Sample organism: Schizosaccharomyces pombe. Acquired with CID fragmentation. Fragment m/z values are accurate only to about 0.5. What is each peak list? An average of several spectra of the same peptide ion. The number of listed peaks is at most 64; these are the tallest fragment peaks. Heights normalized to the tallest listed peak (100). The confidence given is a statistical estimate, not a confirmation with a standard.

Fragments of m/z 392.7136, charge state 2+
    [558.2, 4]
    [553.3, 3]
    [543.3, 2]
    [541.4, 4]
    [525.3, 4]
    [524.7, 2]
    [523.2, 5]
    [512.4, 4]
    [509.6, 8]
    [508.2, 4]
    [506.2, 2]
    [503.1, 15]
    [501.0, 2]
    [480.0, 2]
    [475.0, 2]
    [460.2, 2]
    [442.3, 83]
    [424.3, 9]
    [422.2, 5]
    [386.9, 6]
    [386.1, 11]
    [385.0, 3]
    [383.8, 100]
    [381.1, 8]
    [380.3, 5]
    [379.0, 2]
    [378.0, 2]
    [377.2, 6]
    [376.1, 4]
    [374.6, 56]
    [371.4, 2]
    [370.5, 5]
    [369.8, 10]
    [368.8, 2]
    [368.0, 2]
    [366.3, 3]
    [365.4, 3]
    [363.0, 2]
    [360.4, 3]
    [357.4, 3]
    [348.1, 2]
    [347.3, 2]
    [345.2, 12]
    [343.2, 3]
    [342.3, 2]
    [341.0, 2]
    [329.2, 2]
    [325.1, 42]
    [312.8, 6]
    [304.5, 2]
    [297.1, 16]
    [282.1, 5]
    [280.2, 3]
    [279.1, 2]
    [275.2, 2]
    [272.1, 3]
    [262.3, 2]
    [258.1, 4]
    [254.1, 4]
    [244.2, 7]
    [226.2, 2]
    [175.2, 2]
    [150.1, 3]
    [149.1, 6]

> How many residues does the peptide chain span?
7 residues in total.

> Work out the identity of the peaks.
345.2 is y3 +TPK, 442.3 is y4 +P, 343.2 is b3 +ENV, 424.3 is y4-H2O, 325.1 is b3-H2O, 422.2 is b4-H2O, 383.8 is precursor-H2O++

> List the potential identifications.
ENVPTPK, 85%